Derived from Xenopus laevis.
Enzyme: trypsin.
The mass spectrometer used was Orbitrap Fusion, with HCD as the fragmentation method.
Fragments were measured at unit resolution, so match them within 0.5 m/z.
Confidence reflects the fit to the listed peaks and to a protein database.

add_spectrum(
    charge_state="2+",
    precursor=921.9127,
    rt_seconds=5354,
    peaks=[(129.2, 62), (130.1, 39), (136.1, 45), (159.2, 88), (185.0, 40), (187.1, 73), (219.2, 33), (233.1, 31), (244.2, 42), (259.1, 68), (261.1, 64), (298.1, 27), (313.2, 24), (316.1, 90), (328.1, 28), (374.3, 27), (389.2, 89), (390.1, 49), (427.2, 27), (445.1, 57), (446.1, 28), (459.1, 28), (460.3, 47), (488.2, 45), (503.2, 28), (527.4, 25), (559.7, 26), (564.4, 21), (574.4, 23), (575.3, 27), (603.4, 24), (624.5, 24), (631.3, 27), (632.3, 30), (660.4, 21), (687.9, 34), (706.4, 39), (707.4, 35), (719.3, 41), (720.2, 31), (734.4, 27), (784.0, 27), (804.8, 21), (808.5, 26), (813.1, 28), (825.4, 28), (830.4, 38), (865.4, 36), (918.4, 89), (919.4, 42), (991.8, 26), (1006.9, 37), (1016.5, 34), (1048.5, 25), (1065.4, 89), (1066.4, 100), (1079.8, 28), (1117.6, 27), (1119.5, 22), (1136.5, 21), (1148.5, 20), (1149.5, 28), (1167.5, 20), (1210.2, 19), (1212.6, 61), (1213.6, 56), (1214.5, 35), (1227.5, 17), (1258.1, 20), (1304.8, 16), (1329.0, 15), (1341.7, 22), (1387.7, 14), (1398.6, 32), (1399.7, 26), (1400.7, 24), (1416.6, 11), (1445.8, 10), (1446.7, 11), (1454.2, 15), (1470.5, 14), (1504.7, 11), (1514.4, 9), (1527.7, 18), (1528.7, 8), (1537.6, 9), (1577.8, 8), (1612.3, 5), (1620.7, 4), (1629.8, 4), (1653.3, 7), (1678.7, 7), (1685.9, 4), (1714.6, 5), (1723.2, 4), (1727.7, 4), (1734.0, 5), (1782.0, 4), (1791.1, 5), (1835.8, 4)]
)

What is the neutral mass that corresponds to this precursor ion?
1841.811 Da = 2 × (m/z − 1.00728).

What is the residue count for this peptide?
Length: 15 residues.

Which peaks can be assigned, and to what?
261.1 (y2 +NK), 374.3 (y3 +L), 503.2 (y4 +E), 632.3 (y5 +E), 719.3 (y6 +S), 918.4 (y8 +AQ), 1065.4 (y9 +F), 1212.6 (y10 +F), 1398.6 (y11 +W), 1527.7 (y12 +E), 1727.7 (y14 +AE), 187.1 (b2 +DA), 316.1 (b3 +E), 445.1 (b4 +E), 631.3 (b5 +W), 129.2 (y1-H2O), 244.2 (y2-NH3), 1048.5 (y9-NH3), 298.1 (b3-H2O), 427.2 (b4-H2O), 1678.7 (b14-H2O), 919.4 (y8 M+1), 1213.6 (y10 M+1), 1399.7 (y11 M+1), 1528.7 (y12 M+1)

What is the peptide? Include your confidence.
DAEEWFFAQSEELNK (confidence 99%)

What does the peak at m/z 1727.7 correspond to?
At m/z 1727.7 the ion is y14, which denotes the last 14 residues (AEEWFFAQSEELNK), charge 1+.